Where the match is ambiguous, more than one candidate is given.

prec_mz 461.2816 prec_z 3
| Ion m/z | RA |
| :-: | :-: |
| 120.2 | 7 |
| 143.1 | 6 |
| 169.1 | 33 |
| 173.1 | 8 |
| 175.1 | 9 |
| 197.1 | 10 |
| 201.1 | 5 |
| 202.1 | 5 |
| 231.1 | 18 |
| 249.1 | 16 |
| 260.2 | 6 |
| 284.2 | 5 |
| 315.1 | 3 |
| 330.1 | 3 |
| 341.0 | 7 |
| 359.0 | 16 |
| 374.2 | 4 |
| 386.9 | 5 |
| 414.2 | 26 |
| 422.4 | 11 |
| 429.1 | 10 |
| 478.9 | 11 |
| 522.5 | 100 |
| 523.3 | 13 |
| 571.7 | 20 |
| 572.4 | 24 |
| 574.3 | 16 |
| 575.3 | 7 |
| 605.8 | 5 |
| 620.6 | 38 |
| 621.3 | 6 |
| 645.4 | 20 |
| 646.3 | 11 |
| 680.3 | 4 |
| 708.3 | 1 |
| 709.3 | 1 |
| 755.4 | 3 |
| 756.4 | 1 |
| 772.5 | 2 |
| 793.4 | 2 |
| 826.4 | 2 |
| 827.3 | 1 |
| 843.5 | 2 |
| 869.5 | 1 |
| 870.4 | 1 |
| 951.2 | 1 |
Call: AAPVSLAGLATVRR [very strong, 99%]
Modifications: none
Calculated mass: 1380.8201 Da
Error: +2.1 ppm
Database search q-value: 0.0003
Species: Mus musculus
Measured neutral mass: 1380.823 Da
Residues the ladder does not order: G8-R13
Ion assignments: 175.1 y1 +R | 772.5 y7 | 386.9 y7(2+) | 843.5 y8 +A | 422.4 y8(2+) | 478.9 y9(2+) +L | 522.5 y10(2+) +S | 571.7 y11(2+) +V | 620.6 y12(2+) +P | 414.2 y12(3+) | 143.1 b2 +AA | 755.4 y7-NH3 | 826.4 y8-NH3 | 756.4 y7-NH3 isotope | 827.3 y8-NH3 isotope

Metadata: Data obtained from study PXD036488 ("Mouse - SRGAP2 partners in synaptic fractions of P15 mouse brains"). organism=Mus musculus. Conditions of this sample: strain: Swiss; material: brain synaptic membrane fraction; time: postnatal day 15; extract: co-immunoprecipitation, on-bead tryptic digest. Enzyme: trypsin. The spectra come from Orbitrap Fusion, and fragmentation was by HCD. Expect fragment mass errors of up to 0.5 m/z.